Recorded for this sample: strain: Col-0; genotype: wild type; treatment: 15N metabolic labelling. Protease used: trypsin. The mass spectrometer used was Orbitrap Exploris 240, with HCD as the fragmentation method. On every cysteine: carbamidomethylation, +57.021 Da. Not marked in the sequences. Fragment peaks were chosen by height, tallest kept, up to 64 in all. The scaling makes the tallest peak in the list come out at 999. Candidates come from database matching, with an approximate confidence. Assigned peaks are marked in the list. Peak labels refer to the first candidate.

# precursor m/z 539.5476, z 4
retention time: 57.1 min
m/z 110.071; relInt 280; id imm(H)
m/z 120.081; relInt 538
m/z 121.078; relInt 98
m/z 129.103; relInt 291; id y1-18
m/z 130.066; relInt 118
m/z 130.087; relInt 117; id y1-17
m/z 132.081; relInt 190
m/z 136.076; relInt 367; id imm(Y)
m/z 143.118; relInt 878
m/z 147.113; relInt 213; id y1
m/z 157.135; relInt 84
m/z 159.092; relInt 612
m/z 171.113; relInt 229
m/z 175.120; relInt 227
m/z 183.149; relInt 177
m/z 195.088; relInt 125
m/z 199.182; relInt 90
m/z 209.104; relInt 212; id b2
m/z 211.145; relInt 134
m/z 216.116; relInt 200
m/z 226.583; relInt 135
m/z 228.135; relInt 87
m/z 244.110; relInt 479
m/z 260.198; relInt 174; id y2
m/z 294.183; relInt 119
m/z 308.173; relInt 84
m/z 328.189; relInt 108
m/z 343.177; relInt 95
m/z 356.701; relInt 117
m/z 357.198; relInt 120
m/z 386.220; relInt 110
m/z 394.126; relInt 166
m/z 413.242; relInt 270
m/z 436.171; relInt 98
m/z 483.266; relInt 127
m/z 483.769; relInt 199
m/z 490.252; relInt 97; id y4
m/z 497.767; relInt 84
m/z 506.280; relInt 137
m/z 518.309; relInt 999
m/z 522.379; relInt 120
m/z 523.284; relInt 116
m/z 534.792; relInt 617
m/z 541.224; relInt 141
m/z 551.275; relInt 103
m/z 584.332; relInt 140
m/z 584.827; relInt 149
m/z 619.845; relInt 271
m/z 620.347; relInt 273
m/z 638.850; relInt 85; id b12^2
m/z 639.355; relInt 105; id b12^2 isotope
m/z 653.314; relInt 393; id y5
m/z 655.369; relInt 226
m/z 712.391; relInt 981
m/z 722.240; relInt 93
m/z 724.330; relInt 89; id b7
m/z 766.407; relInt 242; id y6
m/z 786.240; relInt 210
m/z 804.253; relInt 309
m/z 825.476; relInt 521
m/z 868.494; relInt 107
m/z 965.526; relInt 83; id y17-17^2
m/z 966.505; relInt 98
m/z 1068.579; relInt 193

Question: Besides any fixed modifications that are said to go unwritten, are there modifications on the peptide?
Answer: No, nothing to report.

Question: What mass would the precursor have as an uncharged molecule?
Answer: The neutral mass is 2154.161 Da, from (m/z − 1.00728) × 4.

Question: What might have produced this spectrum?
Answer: AHGEETVKIPLTLIYDDIK, 99%

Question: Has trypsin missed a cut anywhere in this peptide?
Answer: No cut occurred after K8, so the count is 1.

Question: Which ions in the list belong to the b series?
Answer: b2, b7 and b12.

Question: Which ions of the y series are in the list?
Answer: y1, y2, y4, y5 and y6.